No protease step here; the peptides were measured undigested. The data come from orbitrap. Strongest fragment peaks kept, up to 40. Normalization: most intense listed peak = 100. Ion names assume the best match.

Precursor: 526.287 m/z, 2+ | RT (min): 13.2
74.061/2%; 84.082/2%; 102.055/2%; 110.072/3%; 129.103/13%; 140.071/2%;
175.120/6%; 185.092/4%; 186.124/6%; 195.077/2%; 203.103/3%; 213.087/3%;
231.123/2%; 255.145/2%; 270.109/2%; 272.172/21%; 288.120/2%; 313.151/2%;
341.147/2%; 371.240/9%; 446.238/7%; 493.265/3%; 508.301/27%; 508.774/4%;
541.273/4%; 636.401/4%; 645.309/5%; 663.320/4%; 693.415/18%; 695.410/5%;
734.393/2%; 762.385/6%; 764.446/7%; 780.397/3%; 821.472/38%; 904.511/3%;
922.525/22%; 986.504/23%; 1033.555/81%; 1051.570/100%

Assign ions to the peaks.
175.120 y1
272.172 y2
371.240 y3
508.301 y4
636.401 y5
693.415 y6
764.446 y7
821.472 y8
922.525 y9
288.120 b3
780.397 b8
255.145 y2-NH3
904.511 y9-H2O
213.087 b2-H2O
270.109 b3-H2O
341.147 b4-H2O
663.320 b7-H2O
762.385 b8-H2O
102.055 a1
203.103 a2
1051.570 prec
186.124 internal GK
74.061 Imm-T
84.082 Imm-K-NH3
110.072 Imm-H

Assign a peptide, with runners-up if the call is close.
ETGAGKHVPR
Estimated confidence: secure

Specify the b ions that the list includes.
b3 and b8.

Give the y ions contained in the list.
y1, y2, y3, y4, y5, y6, y7, y8 and y9.

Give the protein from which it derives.
Tubulin alpha-1A chain (TUBA1A, Q71U36), residues 55 to 64 (not unique: other genes encoding it, 5).

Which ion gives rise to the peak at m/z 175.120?
The peak at m/z 175.120 comes from y1, that is, the last residue (R), charge 1+.